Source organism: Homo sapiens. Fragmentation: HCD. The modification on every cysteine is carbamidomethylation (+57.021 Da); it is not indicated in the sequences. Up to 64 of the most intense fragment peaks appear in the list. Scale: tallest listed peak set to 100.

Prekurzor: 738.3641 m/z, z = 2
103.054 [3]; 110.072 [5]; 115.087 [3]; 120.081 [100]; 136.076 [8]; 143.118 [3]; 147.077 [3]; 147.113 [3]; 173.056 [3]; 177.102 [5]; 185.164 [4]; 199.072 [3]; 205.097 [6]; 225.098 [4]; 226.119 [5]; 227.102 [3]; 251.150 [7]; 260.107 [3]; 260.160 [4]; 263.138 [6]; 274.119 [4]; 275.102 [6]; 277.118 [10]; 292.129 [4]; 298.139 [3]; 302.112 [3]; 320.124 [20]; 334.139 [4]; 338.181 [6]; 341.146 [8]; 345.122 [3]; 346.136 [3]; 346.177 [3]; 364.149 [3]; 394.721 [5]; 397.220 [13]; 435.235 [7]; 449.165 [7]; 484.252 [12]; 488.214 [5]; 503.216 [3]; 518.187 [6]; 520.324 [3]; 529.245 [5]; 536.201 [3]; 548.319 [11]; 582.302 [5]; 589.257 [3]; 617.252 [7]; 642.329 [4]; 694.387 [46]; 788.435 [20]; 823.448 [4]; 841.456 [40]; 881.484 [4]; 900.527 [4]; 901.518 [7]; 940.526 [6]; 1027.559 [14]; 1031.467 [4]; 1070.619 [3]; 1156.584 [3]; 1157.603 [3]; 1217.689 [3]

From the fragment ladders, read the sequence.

The 2+ precursor at m/z 738.3641 corresponds to a neutral mass of 1474.714 Da.

y ladder (C-terminus first), start = water + proton (19.018):
y1 147.077: +128.059 = Q
y2 260.160: +113.083 = L/I
y3 397.220: +137.060 = H
y4 484.252: +87.032 = S
y6 694.387: +210.135 = perhaps L/I + P (order unknown)
y7 841.456: +147.069 = F
y8 940.526: +99.070 = V
y9 1027.559: +87.033 = S
Intact peptide (MH+) less the final y ion: 448.16 = a stretch of undetermined residues

b ladder as read from the N-terminus, with a proton (1.007) as the base:
b2 173.056: +172.049 = perhaps D + G (order unknown)
b3 320.124: +147.068 = F
b4 449.165: +129.041 = E
b5 536.201: +87.036 = S

That gives (172.049 Da)FESVF(210.135 Da)SHLQ; these steps do not settle the rest. L stands for leucine or isoleucine, which have the same mass.

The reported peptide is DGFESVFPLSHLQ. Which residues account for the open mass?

Gap 172.049 -> DG (172.048)
Gap 210.135 -> PL (210.137)
Peptide mass: 1474.709 Da (calculated).

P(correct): 99%
Marked peaks:
  147.08 y1+
  260.16 y2+
  397.22 y3+
  484.25 y4+
  694.39 y6+
  841.46 y7+
  940.53 y8+
  1027.56 y9+
  173.06 b2+
  320.12 b3+
  449.17 b4+
  536.20 b5+
  823.45 y7-H2O+
  302.11 b3-H2O+
  518.19 b5-H2O+
  617.25 b6-H2O+
  292.13 a3+
  177.10 int. GF-CO
  205.10 int. GF
  225.10 int. SH
  251.15 int. HL
  277.12 int. FE
  334.14 int. GFE
  338.18 int. LSH
  364.15 int. FES
  435.24 int. PLSH
  548.32 int. PLSHL
  110.07 Imm-H
  120.08 Imm-F